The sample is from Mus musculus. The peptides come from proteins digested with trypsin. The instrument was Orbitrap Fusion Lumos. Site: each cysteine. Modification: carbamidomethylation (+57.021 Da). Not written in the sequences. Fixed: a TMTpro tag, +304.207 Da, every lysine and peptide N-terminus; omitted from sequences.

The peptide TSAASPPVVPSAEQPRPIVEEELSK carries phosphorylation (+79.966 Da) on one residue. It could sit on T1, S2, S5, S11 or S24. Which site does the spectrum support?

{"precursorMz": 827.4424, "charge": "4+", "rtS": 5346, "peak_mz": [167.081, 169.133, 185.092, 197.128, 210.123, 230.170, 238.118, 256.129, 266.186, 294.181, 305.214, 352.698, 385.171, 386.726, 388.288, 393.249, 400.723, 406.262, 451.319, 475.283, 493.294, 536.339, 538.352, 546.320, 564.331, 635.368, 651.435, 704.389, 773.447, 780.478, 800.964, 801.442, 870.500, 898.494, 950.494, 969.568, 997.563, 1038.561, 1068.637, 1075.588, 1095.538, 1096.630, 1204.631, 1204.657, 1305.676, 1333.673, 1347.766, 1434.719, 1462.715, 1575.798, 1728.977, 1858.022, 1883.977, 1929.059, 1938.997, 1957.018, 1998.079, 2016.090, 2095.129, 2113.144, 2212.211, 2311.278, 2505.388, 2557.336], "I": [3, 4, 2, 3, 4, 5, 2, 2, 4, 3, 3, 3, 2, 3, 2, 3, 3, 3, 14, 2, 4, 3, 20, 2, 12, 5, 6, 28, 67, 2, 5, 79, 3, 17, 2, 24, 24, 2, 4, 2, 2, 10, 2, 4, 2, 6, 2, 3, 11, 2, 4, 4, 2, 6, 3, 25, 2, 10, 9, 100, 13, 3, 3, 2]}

The ion evidence from b2+ at 493.294, b3+ at 564.331 and b4+ at 635.368 matches a modified S5 and not a modification on S2. Looking at b2+ at 493.294, b3+ at 564.331 and b4+ at 635.368, the match is with S5, not with T1. Agreement with y15+ at 2016.090, y16+ at 2113.144 and y17+ at 2212.211 is found for S5 but not for S11. Modified at S5: TSAAS(ph)PPVVPSAEQPRPIVEEELSK.

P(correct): 0.99
Interpreted peaks: y16+ 2113.144 | b6-H3PO4+ 801.442 | b5-H3PO4+ 704.389 | b8-H3PO4+ 997.563 | y2+ 538.352 | b7-H3PO4+ 898.494 | y1+ 451.319 | y17+ 2212.211 | b3+ 564.331 | y15+ 2016.090 | b9-H3PO4+ 1096.630 | y16-H2O+ 2095.129 | y3+ 651.435 | y14+ 1929.059 | y11++ 800.964 | b4+ 635.368 | internal PV-CO 169.133 | b2+ 493.294 | y13+ 1858.022 | y12+ 1728.977 | internal PV 197.128 | b1+ 406.262 | cleaved tag 305.214 | y20+ 2505.388 | a3+ 536.339 | y18+ 2311.278 | internal PS-H2O 167.081 | internal PPVV 393.249 | internal PPV 294.181 | internal PSA-H2O 238.118 | internal PSAE 385.171 | y9+ 1347.766 | y4+ 780.478 | internal PSA 256.129 | y15-H2O+ 1998.079 | y6+ 1038.561 | b8+ 1095.538 | internal PS 185.092 | b2-H2O+ 475.283 | b3-H2O+ 546.320